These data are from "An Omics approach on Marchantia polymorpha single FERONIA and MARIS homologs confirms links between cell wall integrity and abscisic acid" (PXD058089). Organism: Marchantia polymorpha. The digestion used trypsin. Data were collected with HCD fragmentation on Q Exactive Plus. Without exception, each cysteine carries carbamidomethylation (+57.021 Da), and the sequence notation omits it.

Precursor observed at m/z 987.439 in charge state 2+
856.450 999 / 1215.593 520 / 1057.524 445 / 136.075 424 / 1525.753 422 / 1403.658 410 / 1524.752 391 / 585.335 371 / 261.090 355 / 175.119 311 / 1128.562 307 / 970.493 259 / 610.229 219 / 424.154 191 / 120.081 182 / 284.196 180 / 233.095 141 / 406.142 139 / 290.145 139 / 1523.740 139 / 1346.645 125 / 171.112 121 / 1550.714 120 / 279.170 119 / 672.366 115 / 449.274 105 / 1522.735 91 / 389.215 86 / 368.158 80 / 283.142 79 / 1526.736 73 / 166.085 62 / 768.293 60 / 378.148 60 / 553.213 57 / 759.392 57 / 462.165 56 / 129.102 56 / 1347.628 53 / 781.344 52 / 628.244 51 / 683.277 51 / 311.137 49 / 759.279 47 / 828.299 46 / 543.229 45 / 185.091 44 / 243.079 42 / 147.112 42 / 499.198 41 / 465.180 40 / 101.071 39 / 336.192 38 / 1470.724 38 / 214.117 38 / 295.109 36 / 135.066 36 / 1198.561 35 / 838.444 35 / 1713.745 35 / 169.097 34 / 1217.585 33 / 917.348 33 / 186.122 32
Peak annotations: y1 +R at 175.12, y2 +D at 290.15, y3 +V at 389.22, y5 +PV at 585.34, y6 +S at 672.37, y7 +S at 759.39, y8 +P at 856.45, y9 +N at 970.49, y10 +S at 1057.52, y11 +A at 1128.56, y12 +S at 1215.59, y13 +M at 1346.65, y14 +G at 1403.66, y15 +F at 1550.71, b2 +EM at 261.09, b3 +Y at 424.15, b5 +FG at 628.24, b6 +M at 759.28, b8 +SA at 917.35, y8-H2O at 838.44, y12-NH3 at 1198.56, b2-H2O at 243.08, b3-H2O at 406.14, b4-H2O at 553.21, b5-H2O at 610.23, b7-H2O at 828.30, a2 at 233.10, PS internal at 185.09, YF-CO internal at 283.14, MY internal at 295.11, YF internal at 311.14, YFG internal at 368.16, MYFG internal at 499.20, imm F at 120.08, imm Y at 136.08
Top hit: EMYFGMSASNPSSPVVDR - firm, 99%
Modifications: none
Bonds covered: 15 of 17
Neutral mass: 1972.863 Da
Order not fixed by the main ion series: E1-M2, P14-V15